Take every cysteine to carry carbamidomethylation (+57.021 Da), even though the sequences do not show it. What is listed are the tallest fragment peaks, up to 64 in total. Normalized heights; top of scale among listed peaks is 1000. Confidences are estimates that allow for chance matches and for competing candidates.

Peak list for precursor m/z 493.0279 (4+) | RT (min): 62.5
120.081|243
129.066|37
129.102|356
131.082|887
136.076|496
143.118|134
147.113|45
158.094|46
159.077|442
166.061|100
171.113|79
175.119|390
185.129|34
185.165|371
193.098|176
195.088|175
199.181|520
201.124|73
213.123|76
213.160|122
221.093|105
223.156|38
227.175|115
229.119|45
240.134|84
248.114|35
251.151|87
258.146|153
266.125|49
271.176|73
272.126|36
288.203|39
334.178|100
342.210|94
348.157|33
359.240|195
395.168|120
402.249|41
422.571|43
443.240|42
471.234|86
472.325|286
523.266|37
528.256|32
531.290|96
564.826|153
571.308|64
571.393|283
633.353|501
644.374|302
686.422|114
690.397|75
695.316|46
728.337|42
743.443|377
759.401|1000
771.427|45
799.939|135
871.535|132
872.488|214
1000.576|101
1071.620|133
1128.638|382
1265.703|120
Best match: SAVIGYIHGAEKGDVIALR (prob. 0.99)
PTMs: none
Formula: C88H145N25O26
Theoretical neutral mass: 1968.0793 Da
Protein match: Peptidase, M20/M25/M40 family (TDE_0654, Q73PZ1)
Protein's organism: Treponema denticola
Measured neutral mass: 1968.082 Da
Residues whose order the peaks leave open: S1-A2, Y6-I7
Peak annotations:
- 131.082: a2
- 633.353: y12^2
- 136.076: Imm-Y
- 159.077: b2
- 175.119: y1
- 1128.638: y11
- 743.443: y7
- 185.165: int. VI-CO
- 472.325: y4
- 571.393: y5
- 359.240: y3
- 193.098: int. GY-CO
- 195.088: int. HG
- 564.826: y11^2
- 258.146: b3
- 799.939: y15^2
- 143.118: int. AV-CO
- 1071.620: y10
- 871.535: y8
- 213.160: int. VI
- 1265.703: y12
- 395.168: int. HGAE
- 686.422: y6
- 221.093: int. GY
- 1000.576: y9
- 334.178: int. IGY
- 251.151: int. IH
- 471.234: int. GYIH
- 240.134: b3-H2O
- 171.113: int. AV
- 271.176: y2-NH3
- 266.125: int. HGA
- 158.094: y1-NH3
- 771.427: y14^2
- 422.571: y12^3
- 288.203: y2
- 223.156: int. IH-CO
- 129.066: int. GA
- 272.126: int. GDV
- 185.129: int. IA

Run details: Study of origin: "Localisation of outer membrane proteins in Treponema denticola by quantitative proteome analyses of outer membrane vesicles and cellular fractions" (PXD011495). This sample is of Treponema denticola ATCC 35405 origin. Conditions of this sample: strain: ATCC 35405. Digest: trypsin. The mass spectrometer used was Q Exactive, with HCD as the fragmentation method.